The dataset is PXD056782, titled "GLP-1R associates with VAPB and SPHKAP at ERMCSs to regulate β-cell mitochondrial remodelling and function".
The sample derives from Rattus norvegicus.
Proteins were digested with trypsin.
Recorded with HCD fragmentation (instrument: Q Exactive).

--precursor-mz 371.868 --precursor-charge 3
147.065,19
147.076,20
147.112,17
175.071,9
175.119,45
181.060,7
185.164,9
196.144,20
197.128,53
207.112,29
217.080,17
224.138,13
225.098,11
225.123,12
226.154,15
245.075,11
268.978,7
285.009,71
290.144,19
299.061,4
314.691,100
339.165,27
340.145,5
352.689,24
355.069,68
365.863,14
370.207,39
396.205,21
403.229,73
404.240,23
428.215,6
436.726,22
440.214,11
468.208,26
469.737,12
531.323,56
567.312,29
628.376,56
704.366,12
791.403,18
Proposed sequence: QLDEPKLDR
Certainty: confident
Modifications: none | Elemental formula: C47H80N14O17 | Calculated mass: 1112.5826 Da | Source protein: Eukaryotic translation initiation factor 4B (Eif4b, Q5RKG9) | Location: 390-398 | Observed mass: 1112.582 Da | Stretches of unproven order: Q1-L2, D3-E4
Ion assignments:
  175.119 y1
  217.080 int(DE-CO)
  224.138 b2-H2O
  225.123 b2-NH3
  226.154 int(PK)
  245.075 int(DE)
  290.144 y2
  314.691 y5 2+
  339.165 b3-H2O
  340.145 b3-NH3
  365.863 parent-H2O 3+
  370.207 y6-H2O 2+
  403.229 y3
  428.215 y7-NH3 2+
  436.726 y7 2+
  468.208 b4-H2O
  531.323 y4
  628.376 y5